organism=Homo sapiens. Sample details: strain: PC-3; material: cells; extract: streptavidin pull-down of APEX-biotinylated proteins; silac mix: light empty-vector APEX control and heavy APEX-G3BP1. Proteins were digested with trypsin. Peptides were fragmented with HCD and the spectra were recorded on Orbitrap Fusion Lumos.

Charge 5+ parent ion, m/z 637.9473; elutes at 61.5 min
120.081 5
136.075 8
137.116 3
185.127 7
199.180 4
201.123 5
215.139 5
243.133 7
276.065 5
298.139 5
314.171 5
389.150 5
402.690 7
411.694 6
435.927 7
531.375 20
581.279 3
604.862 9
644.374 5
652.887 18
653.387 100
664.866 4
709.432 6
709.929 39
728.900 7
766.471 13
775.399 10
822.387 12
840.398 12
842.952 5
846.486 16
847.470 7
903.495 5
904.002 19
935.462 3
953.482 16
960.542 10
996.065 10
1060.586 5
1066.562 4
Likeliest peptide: K(+8)DGNASGTTLLEALDC(cam)ILPPTR(+10)PTDK(+8)PLR(+10) - 99%
Modified residues: a heavy SILAC label on K1, carbamidomethylation on C16, a heavy SILAC label on R22, a heavy SILAC label on K26 and a heavy SILAC label on R29; Molecular formula: C111[13C]24H229N27[15N]12O45S; Monoisotopic mass: 3184.7000 Da; Mass error: +0.0 ppm; Intensity explained: 77%; Observed mass: 3184.700 Da; Order not shown by the fragments: K1-S6, G7-T9, P20-D25, K26-L28
Fragment assignments:
  185.127 y1
  215.139 internal TL
  243.133 internal LE
  276.065 internal DC(cam)
  314.171 internal LEA
  389.150 internal LDC(cam)
  411.694 b9-H2O²⁺
  435.927 y11³⁺
  531.375 y4
  581.279 b6
  604.862 y10²⁺
  653.387 y11²⁺
  709.929 y12²⁺
  766.471 y13²⁺
  822.387 b9-H2O
  840.398 b9
  846.486 y14²⁺
  904.002 y15²⁺
  935.462 b10-H2O
  953.482 b10
  960.542 y16²⁺
  996.065 y17²⁺
  1060.586 y18²⁺
  1066.562 b11